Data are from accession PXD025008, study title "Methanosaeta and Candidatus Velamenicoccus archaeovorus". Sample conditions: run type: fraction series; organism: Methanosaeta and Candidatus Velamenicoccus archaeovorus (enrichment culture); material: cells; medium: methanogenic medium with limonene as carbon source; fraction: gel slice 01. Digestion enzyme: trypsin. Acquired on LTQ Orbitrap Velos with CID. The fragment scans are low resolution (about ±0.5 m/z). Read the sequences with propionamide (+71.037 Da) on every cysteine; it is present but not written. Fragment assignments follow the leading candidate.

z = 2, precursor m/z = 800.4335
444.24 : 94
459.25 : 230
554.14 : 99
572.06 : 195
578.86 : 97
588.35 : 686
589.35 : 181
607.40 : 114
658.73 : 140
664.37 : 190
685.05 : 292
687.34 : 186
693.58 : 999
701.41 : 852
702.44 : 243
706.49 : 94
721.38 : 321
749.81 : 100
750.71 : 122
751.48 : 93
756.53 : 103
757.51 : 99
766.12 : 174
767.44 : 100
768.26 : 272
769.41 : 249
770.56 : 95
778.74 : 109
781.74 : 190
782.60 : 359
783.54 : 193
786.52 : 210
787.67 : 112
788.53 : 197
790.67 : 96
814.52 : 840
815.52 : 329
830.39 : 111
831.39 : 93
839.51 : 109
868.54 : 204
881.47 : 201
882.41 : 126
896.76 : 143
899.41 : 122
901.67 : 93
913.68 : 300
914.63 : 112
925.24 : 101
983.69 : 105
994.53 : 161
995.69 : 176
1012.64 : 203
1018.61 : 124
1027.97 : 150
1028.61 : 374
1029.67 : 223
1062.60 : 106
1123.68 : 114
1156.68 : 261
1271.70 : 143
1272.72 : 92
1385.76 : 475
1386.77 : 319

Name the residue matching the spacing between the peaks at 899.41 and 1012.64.
The match is leucine or isoleucine (L/I): gap 113.23, residue mass 113.08.

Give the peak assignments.
y12(2+) = 693.58, y6 = 701.41, y7 = 814.52, y5 = 588.35, y12 = 1385.76, y9 = 1028.61, y7 iso1 = 815.52, y12 iso1 = 1386.77, y8 = 913.68, y10 = 1156.68, y6 iso1 = 702.44, y4 = 459.25, y9 iso1 = 1029.67, b7 = 786.52, b9 = 1012.64, b8-H2O = 881.47, b6 = 687.34, y5 iso1 = 589.35, b9-H2O = 994.53, y11 = 1271.70, b8 = 899.41, b10-H2O = 1123.68, y8 iso1 = 914.63, b7 iso1 = 787.67, y10(2+) = 578.86, b4 = 444.24, y11 iso1 = 1272.72

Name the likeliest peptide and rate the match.
TINDQDVLLEQLAK, 99%

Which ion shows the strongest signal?
The ion y12(2+) gives the peak at m/z 693.58; it corresponds to the last 12 residues (NDQDVLLEQLAK), charge 2+.

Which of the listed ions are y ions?
y4, y5, y6, y7, y8, y9, y10, y11 and y12.